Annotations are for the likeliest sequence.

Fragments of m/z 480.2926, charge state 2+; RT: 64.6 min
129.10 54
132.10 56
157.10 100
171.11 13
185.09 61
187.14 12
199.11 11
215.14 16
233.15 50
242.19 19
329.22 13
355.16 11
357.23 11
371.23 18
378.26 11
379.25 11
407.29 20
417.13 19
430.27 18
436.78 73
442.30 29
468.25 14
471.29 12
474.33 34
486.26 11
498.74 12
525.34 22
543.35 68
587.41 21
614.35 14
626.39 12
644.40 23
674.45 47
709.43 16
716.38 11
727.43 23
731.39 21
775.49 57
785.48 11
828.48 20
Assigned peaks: 132.10 y1, 233.15 y2, 474.33 y4, 587.41 y5, 674.45 y6, 775.49 y7, 436.78 y8²⁺, 185.09 b2, 486.26 b5, 614.35 b6, 727.43 b7, 828.48 b8, 215.14 y2-H2O, 379.25 y7-H2O²⁺, 355.16 b4-H2O, 468.25 b5-H2O, 709.43 b7-H2O, 157.10 a2, 471.29 prec-H2O²⁺, 171.11 int PT-CO, 199.11 int PT, 242.19 int LK, 329.22 int SLK, 430.27 int TSLK, 442.30 int SLKI
Ranking: {"SPTSLKITL": 0.99}
Modifications: none
Molecular formula: C43H78N10O14
Calculated mass: 958.5699 Da
Bonds covered: 8 of 8
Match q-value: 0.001
From protein: 3-hydroxyisobutyryl-CoA hydrolase, mitochondrial (HIBCH, Q6NVY1)
Residues: 303-311
Neutral mass: 958.571 Da

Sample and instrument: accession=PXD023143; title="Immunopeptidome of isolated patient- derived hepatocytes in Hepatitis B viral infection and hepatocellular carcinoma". Sample organism: Homo sapiens. Sample conditions: extract: HLA-I bound peptides (immunoprecipitation). The peptides were not produced by a protease digestion step. How were the spectra acquired? On Orbitrap Fusion Lumos, using HCD.